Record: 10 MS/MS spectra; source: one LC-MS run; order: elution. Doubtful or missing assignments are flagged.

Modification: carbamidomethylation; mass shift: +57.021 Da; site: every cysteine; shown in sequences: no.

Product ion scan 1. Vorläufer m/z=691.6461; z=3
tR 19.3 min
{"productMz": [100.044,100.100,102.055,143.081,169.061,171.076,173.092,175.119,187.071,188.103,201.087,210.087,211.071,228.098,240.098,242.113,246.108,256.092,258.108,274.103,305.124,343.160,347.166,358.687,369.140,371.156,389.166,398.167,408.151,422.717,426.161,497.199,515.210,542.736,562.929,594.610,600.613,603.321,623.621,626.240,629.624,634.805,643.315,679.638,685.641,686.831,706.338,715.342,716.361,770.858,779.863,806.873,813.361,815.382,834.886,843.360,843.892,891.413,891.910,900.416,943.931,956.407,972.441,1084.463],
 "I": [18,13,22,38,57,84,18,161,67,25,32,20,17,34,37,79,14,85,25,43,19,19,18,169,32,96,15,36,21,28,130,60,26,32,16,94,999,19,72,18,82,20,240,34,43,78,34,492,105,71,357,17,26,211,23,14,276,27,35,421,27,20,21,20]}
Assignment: EGSP(+15.99)GAEGSP(+15.99)GRDGAP(+15.99)GAKGDR
Confidence in the match: moderate
Labelled peaks:
- 600.61: y19(3+)
- 715.34: y15(2+)
- 900.42: y19(2+)
- 779.86: y16(2+)
- 843.89: y18(2+)
- 643.32: y13(2+)
- 815.38: y17(2+)
- 358.69: y7(2+)
- 175.12: y1
- 426.16: b5-18
- 371.16: int. P(+15.99)GAE
- 256.09: b3-18
- 171.08: int. P(+15.99)G
- 629.62: y20(3+)
- 242.11: int. P(+15.99)GA
- 686.83: y14(2+)
- 770.86: y16-18(2+)
- 187.07: b2
- 497.20: b6-18
- 169.06: b2-18
- 685.64: parent-18(3+)
- 274.10: b3
- 143.08: int. P(+15.99)G-28
- 240.10: int. GSP(+15.99)-18
- 891.91: y19-17(2+)
- 706.34: y15-18(2+)
- 201.09: int. SP(+15.99)
- 369.14: b4-18
- 422.72: y9(2+)
- 891.41: y19-18(2+)
- 943.93: y20(2+)
- 515.21: b6
- 258.11: int. GSP(+15.99)
- 834.89: y18-18(2+)
- 102.06: a1
- 972.44: y21(2+)
- 634.81: y13-17(2+)
- 603.32: y6
- 347.17: y3
- 626.24: b7-18
- 173.09: int. SP(+15.99)-28
- 806.87: y17-17(2+)
- 246.11: a3

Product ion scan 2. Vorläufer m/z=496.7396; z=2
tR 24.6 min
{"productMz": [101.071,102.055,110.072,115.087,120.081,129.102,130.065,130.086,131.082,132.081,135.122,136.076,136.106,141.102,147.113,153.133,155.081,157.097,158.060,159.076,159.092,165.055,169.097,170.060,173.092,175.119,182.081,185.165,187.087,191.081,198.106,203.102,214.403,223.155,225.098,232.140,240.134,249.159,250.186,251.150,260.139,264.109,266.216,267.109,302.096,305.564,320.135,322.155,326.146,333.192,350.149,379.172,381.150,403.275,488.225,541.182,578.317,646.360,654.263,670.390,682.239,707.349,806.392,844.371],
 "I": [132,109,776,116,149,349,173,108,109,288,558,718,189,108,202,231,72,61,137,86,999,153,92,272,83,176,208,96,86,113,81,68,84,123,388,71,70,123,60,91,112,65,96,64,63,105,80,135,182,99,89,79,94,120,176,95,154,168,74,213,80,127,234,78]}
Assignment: WCNEHLK(+6.02)
Confidence in the match: strong
Matched intensity: 35%
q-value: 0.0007
Labelled peaks:
- 159.09: imm W
- 110.07: imm H
- 135.12: y1-18
- 806.39: y6
- 153.13: y1
- 136.11: y1-17
- 488.23: parent-17(2+)
- 646.36: y5
- 403.28: y3
- 102.06: imm E
- 266.22: y2
- 541.18: int. CNEH
- 381.15: int. NEH

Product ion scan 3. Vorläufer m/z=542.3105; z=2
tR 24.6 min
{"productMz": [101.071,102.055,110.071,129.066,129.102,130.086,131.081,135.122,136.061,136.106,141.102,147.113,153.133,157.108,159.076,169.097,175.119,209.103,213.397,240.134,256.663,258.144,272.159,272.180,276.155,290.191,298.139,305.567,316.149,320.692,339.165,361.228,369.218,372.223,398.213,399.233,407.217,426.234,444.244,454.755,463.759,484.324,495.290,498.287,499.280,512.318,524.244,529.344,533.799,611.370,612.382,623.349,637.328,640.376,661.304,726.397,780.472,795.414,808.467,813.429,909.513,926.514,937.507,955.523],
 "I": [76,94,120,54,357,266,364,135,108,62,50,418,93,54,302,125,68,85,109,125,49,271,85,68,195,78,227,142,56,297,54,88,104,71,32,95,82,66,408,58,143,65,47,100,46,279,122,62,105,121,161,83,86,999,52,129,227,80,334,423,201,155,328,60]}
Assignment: REIIQPAEK
Confidence in the match: very strong
Matched intensity: 59%
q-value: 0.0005
Peptide ends: one end was not made by the enzyme
Labelled peaks:
- 640.38: b5
- 147.11: y1
- 444.24: y4
- 129.10: y1-18
- 808.47: b7
- 937.51: b8
- 320.69: b5(2+)
- 512.32: b4
- 258.14: y2-18
- 130.09: y1-17
- 780.47: a7
- 298.14: int. PAE
- 909.51: a8
- 276.16: y2
- 612.38: a5
- 169.10: int. PA
- 533.80: parent-17(2+)
- 369.22: b6(2+)
- 399.23: b3
- 102.06: imm E
- 623.35: b5-17
- 101.07: imm Q
- 426.23: y4-18
- 484.32: a4
- 141.10: int. PA-28
- 256.66: b4(2+)
- 495.29: b4-17

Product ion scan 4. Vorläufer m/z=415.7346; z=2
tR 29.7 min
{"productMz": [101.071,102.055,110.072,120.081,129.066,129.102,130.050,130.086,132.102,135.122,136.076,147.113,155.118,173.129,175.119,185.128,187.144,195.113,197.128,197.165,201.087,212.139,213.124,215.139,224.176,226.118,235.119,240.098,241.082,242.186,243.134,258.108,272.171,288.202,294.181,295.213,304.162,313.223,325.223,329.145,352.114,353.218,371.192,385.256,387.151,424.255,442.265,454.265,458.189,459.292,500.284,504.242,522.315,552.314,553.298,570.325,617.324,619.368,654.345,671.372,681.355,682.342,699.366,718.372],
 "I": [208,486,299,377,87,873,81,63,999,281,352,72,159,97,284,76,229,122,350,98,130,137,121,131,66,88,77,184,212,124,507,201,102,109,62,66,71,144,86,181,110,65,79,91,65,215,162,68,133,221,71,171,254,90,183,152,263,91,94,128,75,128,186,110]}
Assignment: KIAEQEL
Confidence in the match: weak
Other contenders: KLAEQEL (weak)
Mass alone cannot separate the I and L versions.
Labelled peaks (first sequence):
- 132.10: y1
- 243.13: y2-18
- 102.06: imm E
- 424.26: b4-18
- 101.07: imm Q
- 699.37: b6
- 553.30: b5-17
- 329.15: int. AEQ
- 442.27: b4
- 570.33: b5
- 313.22: b3
- 458.19: int. AEQE
- 682.34: b6-17
- 671.37: a6
- 242.19: b2
- 213.12: b4-17(2+)
- 552.31: b5-18
- 371.19: y3-18
- 681.36: b6-18
- 224.18: b2-18
- 295.21: b3-18
- 387.15: int. EQE

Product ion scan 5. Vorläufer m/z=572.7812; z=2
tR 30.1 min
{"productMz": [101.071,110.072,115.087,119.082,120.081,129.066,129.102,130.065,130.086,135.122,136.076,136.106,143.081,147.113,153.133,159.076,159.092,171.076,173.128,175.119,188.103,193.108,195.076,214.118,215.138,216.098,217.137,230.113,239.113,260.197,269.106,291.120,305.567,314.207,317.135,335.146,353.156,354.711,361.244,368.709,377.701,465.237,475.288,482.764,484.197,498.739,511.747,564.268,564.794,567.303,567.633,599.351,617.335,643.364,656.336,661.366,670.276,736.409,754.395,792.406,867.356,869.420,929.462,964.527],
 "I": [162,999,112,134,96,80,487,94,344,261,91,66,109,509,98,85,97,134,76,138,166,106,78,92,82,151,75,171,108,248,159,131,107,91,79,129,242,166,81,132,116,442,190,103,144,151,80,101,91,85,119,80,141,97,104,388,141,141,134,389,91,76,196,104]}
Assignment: NTHMWSQIK
Confidence in the match: very strong
Matched intensity: 56%
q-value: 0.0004
Peptide ends: one end was not made by the enzyme
Labelled peaks:
- 110.07: imm H
- 147.11: y1
- 129.10: y1-18
- 465.24: y7(2+)
- 792.41: y6
- 661.37: y5
- 130.09: y1-17
- 260.20: y2
- 353.16: b3
- 929.46: y7
- 475.29: y4
- 188.10: a2
- 101.07: imm Q
- 269.11: int. HM
- 216.10: b2
- 484.20: b4
- 670.28: b5
- 335.15: b3-18
- 239.11: int. TH
- 564.27: parent-17(2+)
- 159.09: imm W
- 867.36: b7-18

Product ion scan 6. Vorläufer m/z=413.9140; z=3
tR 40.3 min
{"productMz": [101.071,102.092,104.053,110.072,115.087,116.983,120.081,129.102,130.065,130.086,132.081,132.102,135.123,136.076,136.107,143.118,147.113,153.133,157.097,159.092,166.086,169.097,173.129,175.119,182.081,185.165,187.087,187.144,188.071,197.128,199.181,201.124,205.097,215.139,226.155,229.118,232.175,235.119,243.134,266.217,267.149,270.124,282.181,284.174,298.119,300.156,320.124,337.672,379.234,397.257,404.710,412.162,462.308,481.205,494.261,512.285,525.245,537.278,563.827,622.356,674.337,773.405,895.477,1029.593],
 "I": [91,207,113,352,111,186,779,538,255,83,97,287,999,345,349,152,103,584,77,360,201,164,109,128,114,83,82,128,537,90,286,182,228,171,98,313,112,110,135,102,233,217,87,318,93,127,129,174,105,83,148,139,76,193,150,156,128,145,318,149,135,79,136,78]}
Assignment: IPK(+6.02)EQWWLK(+6.02)
Confidence in the match: moderate
Labelled peaks:
- 135.12: y1-18
- 153.13: y1
- 159.09: imm W
- 136.11: y1-17
- 563.83: y8(2+)
- 895.48: y6
- 266.22: y2
- 101.07: imm Q
- 1029.59: y7

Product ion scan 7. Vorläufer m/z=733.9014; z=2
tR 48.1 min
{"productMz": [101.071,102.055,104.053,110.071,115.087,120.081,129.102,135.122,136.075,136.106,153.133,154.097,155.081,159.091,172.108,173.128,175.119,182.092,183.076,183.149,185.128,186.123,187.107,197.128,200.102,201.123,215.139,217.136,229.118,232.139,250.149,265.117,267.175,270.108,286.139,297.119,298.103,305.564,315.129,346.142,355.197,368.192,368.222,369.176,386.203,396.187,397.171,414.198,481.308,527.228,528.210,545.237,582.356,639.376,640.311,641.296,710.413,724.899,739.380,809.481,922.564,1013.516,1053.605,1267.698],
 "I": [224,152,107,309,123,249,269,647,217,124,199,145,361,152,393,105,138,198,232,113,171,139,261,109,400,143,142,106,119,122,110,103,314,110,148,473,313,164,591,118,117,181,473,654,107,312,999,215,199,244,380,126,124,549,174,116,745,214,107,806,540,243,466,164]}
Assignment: QADVMIVAGTLTNK(+6.02)
Confidence in the match: very strong
Matched intensity: 71%
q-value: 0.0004
Labelled peaks:
- 397.17: b4-17
- 809.48: y8
- 710.41: y7
- 135.12: y1-18
- 315.13: b3
- 639.38: y6
- 922.56: y9
- 297.12: b3-18
- 368.22: y3
- 1053.61: y10
- 200.10: b2
- 172.11: a2
- 528.21: b5-17
- 267.18: y2
- 298.10: b3-17
- 396.19: b4-18
- 527.23: b5-18
- 183.08: b2-17
- 101.07: a1
- 414.20: b4
- 724.90: parent-18(2+)
- 153.13: y1
- 481.31: y4
- 182.09: b2-18
- 640.31: b6-18
- 1267.70: y12
- 286.14: int. ADV
- 215.14: int. TL
- 545.24: b5
- 136.11: y1-17
- 582.36: y5
- 346.14: int. DVM
- 641.30: b6-17
- 250.15: y2-17
- 197.13: int. TL-18
- 386.20: a4
- 104.05: imm M
- 739.38: b7-18

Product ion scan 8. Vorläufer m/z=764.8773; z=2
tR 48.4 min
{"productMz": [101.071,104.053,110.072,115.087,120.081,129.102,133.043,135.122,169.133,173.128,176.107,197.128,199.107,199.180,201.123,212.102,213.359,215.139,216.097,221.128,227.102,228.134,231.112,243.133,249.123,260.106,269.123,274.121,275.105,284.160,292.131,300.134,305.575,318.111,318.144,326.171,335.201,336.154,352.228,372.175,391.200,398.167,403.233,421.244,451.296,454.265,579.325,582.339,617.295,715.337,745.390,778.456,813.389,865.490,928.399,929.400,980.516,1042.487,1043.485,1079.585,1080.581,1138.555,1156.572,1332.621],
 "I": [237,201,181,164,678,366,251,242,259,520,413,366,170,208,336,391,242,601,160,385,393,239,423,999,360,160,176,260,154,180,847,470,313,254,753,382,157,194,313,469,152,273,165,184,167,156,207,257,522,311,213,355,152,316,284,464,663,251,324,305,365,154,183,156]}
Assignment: VPNGETWKPEVCL
Confidence in the match: strong
Matched intensity: 17%
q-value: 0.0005
Peptide ends: one end was not made by the enzyme
Labelled peaks:
- 292.13: y2
- 617.30: y5
- 197.13: b2
- 715.34: y12(2+)
- 274.12: y2-18
- 169.13: a2
- 133.04: imm C(cam)
- 745.39: y6
- 1332.62: y11
- 1138.56: b10
- 391.20: y3

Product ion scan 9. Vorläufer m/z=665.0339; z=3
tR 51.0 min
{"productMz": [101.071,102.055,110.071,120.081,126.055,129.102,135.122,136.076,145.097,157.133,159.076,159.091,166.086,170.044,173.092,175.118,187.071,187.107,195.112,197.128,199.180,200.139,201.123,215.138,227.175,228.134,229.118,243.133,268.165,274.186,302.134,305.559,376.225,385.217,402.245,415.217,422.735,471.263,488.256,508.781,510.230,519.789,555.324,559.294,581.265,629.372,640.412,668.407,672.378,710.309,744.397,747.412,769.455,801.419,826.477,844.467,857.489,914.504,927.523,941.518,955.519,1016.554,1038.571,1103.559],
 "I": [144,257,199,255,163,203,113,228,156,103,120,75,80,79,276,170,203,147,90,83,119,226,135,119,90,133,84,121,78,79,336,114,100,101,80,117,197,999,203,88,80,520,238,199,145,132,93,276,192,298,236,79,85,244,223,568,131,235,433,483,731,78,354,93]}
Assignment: RLDVAITGEPPPTATWLR
Confidence in the match: very strong
Matched intensity: 57%
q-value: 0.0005
Peptide ends: one end was not made by the enzyme
Labelled peaks:
- 471.26: y8(2+)
- 955.52: b9
- 844.47: y7
- 519.79: y9(2+)
- 941.52: y8
- 927.52: a9
- 1038.57: y9
- 668.41: b6
- 173.09: int. TA
- 102.06: imm E
- 555.32: b5
- 826.48: b8
- 187.07: int. GE
- 422.74: y7(2+)
- 175.12: y1
- 145.10: int. TA-28
- 201.12: int. LD-28
- 159.08: int. TG
- 215.14: int. IT
- 385.22: b3
- 376.23: b7-18(2+)
- 640.41: a6
- 195.11: int. PP
- 769.46: b7
- 229.12: int. LD
- 197.13: int. IT-18
- 747.41: y6
- 159.09: imm W

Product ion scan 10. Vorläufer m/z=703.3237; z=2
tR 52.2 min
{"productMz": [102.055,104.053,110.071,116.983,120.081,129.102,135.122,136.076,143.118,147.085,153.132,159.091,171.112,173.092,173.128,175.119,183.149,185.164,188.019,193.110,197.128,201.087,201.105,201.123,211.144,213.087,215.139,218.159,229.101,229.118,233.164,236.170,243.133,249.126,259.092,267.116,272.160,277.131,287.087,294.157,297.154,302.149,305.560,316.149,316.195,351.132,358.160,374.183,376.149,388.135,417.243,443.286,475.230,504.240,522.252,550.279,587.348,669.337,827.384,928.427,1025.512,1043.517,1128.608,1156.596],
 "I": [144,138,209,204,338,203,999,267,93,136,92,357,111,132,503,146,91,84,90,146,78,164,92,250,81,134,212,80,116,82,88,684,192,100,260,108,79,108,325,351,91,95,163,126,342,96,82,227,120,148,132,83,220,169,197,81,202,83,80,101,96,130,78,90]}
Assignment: none found

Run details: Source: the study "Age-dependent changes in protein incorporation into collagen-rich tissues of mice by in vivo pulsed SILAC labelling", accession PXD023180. Taxon: Mus musculus. Experimental condition: treatment: pulsed SILAC heavy lysine diet. Enzyme: trypsin. Ions fragmented via HCD.